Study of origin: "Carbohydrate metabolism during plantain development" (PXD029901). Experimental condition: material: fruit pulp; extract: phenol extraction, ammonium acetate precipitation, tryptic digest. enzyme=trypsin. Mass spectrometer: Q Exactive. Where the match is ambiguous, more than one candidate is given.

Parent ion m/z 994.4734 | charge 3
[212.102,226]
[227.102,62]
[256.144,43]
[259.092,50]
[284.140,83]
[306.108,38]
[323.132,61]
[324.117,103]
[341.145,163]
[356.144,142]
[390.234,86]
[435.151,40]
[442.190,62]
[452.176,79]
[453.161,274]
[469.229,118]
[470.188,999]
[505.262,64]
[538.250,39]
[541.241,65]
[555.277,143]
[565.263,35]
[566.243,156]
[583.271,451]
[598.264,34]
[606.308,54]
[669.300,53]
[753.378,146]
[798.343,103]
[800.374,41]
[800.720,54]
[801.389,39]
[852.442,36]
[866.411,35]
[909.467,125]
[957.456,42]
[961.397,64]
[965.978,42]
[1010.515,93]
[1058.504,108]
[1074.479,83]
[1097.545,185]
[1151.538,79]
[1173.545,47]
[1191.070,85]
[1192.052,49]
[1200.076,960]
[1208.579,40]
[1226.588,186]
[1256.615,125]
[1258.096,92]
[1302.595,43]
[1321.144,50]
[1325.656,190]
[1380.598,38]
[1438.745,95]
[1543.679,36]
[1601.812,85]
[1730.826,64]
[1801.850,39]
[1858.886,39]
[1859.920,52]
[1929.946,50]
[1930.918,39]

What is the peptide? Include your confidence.
NPEEIPWGEAGAEYIVESTGVFTDKDK
Probability: 99%
Other contenders: nothing close

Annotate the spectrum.
- b2, 212.102
- int PE, 227.102
- int PW-CO, 256.144
- int EE, 259.092
- int PW, 284.140
- b3-H2O, 323.132
- b3-NH3, 324.117
- b3, 341.145
- int PEE, 356.144
- y3, 390.234
- a4, 442.190
- b4-H2O, 452.176
- b4-NH3, 453.161
- int PEEI, 469.229
- b4, 470.188
- y4, 505.262
- int PWGEA, 541.241
- a5, 555.277
- b5-H2O, 565.263
- b5-NH3, 566.243
- b5, 583.271
- int PWGEAG, 598.264
- y5, 606.308
- y6, 753.378
- y7, 852.442
- b7, 866.411
- y8, 909.467
- y9, 1010.515
- y20^2, 1058.504
- y10, 1097.545
- y21^2, 1151.538
- y22-H2O^2, 1191.070
- y22^2, 1200.076
- y11-H2O, 1208.579
- y11, 1226.588
- y23^2, 1256.615
- y24^2, 1321.144
- y12, 1325.656
- b13, 1380.598
- y13, 1438.745
- b14, 1543.679
- y14, 1601.812
- y15, 1730.826
- y17, 1858.886
- y18, 1929.946

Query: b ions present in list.
b2, b3, b4, b5, b7, b13 and b14.